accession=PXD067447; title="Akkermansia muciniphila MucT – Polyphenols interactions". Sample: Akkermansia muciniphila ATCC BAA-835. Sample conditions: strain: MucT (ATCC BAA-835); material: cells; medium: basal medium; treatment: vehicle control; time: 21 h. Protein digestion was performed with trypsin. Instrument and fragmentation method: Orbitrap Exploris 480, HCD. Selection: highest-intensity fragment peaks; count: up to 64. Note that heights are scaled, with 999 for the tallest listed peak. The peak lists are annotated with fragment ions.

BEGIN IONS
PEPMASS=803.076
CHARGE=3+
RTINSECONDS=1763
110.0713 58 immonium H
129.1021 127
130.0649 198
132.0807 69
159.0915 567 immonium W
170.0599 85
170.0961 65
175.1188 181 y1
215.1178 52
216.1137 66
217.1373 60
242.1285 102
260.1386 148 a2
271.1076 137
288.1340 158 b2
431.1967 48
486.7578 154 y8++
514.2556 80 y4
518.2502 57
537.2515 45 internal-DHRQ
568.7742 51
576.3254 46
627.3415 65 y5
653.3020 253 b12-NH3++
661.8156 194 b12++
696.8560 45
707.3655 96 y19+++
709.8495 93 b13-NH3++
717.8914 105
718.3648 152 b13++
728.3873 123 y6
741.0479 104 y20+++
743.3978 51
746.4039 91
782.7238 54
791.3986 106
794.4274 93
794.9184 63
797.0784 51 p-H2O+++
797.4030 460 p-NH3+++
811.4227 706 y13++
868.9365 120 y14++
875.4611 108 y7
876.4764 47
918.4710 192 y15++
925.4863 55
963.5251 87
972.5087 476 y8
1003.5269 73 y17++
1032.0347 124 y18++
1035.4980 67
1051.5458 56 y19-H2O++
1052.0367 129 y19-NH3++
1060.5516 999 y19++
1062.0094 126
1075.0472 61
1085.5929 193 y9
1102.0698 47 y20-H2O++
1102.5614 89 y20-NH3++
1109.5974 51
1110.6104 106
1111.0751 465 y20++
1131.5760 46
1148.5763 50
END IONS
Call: WTGGGIVDHRQDIPFTLAMHR
Estimated confidence: 99%
PTMs: none
Formula: C107H163N33O29S
Calculated monoisotopic mass: 2406.2015 Da
Matched intensity: 73%
Bond coverage: 14 of 20
From protein: Lipoate-protein ligase A-like protein (Amuc_1526, B2ULG0)
Protein positions: 83-103
Taxon: Akkermansia muciniphila
Measured neutral mass: 2406.206 Da
Order not shown by the fragments: G5-I6, H9-D12, A18-H20